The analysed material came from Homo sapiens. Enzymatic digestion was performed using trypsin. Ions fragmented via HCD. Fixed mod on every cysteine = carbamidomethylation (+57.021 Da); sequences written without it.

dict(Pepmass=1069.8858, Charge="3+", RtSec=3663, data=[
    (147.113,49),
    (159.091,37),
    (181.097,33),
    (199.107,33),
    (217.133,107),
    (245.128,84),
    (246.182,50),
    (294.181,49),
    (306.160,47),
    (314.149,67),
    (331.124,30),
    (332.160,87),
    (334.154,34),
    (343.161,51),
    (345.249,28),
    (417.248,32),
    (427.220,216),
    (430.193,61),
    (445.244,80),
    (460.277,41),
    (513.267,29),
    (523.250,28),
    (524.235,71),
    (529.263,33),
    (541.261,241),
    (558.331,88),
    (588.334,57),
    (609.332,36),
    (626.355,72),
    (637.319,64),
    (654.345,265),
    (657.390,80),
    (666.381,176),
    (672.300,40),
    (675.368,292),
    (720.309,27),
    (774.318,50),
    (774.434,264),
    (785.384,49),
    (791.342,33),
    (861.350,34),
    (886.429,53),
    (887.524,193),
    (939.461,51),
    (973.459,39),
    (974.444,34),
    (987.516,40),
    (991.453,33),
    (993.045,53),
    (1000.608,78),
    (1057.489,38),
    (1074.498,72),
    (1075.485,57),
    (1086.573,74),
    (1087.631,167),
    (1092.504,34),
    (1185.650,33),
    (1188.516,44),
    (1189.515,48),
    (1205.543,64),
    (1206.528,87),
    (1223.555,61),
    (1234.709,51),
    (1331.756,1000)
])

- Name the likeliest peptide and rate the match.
  WFNNSAASLTMPTLDNIPFSLIVSQDVVK
Probability correct: 0.99
Next best: -

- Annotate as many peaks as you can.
  147.113 = y1 | 159.091 = imm W | 181.097 = internal PT-18 | 199.107 = internal PT | 217.133 = internal PF-28 | 245.128 = internal PF | 246.182 = y2 | 306.160 = a2 | 314.149 = internal PFS-18 | 331.124 = internal SQD | 332.160 = internal PFS | 334.154 = b2 | 343.161 = internal LDN | 345.249 = y3 | 427.220 = internal PTLD | 430.193 = b3-18 | 445.244 = internal IPFS | 460.277 = y4 | 541.261 = internal PTLDN | 558.331 = internal PFSLI | 588.334 = y5 | 609.332 = y11-17^2 | 654.345 = internal PTLDNI | 666.381 = y12^2 | 675.368 = y6 | 720.309 = b6 | 774.318 = b7-17 | 774.434 = y7 | 791.342 = b7 | 861.350 = b8-17 | 887.524 = y8 | 973.459 = b9-18 | 974.444 = b9-17 | 991.453 = b9 | 993.045 = y18^2 | 1000.608 = y9 | 1074.498 = b10-18 | 1075.485 = b10-17 | 1087.631 = y10 | 1092.504 = b10 | 1205.543 = b11-18 | 1206.528 = b11-17 | 1223.555 = b11 | 1234.709 = y11 | 1331.756 = y12